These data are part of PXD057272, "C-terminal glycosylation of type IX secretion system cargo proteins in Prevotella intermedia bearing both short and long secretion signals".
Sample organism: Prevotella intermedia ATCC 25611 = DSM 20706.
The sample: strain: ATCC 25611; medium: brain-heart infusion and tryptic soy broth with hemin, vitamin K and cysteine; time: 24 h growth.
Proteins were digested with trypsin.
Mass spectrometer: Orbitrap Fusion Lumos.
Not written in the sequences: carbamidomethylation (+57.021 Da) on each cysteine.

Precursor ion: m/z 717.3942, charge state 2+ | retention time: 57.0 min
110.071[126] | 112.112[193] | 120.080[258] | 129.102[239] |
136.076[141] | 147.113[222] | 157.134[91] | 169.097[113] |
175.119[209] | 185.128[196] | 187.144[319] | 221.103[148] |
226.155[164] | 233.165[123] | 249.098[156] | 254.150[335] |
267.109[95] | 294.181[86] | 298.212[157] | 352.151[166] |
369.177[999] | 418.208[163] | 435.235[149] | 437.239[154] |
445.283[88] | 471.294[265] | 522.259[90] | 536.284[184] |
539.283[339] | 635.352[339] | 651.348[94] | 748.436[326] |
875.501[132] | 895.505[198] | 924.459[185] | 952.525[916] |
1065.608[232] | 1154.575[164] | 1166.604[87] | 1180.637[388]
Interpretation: [+26.0157]-INDLGFIVTPYR 80%; alternatively something unlisted 20%
Observed mass: 1432.774 Da
Matched peaks:
| m/z | ion |
|---|---|
| 369.177 | b3+ |
| 952.525 | y8+ |
| 1180.637 | y10+ |
| 635.352 | y5+ |
| 539.283 | b5+ |
| 254.150 | b2+ |
| 748.436 | y6+ |
| 120.080 | imm. F |
| 1065.608 | y9+ |
| 175.119 | y1+ |
| 895.505 | y7+ |
| 112.112 | a1+ |
| 536.284 | y4+ |
| 352.151 | b3-NH3+ |
| 226.155 | a2+ |
| 418.208 | y3-NH3+ |
| 435.235 | y3+ |
| 136.076 | imm. Y |
| 522.259 | b5-NH3+ |